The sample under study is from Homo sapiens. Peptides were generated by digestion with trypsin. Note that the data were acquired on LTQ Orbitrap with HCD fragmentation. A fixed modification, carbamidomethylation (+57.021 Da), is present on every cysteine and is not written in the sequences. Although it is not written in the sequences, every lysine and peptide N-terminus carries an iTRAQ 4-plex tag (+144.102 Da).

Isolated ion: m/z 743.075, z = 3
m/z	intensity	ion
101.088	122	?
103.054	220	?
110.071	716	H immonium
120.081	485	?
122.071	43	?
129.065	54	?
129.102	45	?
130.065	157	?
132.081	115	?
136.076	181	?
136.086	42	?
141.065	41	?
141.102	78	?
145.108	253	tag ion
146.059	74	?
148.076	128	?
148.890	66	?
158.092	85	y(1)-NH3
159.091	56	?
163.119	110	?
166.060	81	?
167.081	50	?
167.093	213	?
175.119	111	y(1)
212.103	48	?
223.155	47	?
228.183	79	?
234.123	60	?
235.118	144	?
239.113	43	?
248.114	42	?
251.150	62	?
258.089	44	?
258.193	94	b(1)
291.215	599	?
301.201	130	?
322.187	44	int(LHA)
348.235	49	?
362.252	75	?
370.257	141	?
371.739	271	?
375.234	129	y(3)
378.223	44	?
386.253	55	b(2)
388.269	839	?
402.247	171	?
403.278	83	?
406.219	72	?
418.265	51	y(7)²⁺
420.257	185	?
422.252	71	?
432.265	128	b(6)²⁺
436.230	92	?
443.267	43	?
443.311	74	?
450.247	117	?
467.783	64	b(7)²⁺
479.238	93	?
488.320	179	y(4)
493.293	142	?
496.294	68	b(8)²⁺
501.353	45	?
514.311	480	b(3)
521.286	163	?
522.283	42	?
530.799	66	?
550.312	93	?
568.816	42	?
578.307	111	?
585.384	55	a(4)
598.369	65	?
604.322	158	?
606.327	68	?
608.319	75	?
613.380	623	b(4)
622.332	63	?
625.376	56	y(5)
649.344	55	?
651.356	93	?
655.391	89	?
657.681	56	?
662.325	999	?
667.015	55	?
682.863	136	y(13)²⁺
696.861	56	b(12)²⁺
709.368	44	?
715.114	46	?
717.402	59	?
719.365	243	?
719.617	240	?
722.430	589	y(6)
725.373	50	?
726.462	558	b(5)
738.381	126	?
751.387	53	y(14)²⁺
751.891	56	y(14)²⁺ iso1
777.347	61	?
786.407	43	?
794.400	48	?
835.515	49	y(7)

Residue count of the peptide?
19 residues long.

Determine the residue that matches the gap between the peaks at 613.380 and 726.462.
Between the peaks lies a gap of 113.082, matching leucine or isoleucine (L/I), for which the residue mass is 113.084.

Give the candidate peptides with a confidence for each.
LQQVLHAGSGPCLPHLLSR, high

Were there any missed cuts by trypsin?
The peptide contains none.

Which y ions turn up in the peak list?
y1, y3, y4, y5, y6, y7, y13 and y14.

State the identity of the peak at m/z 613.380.
m/z 613.380 = b(4); the first 4 residues (LQQV), charge 1+.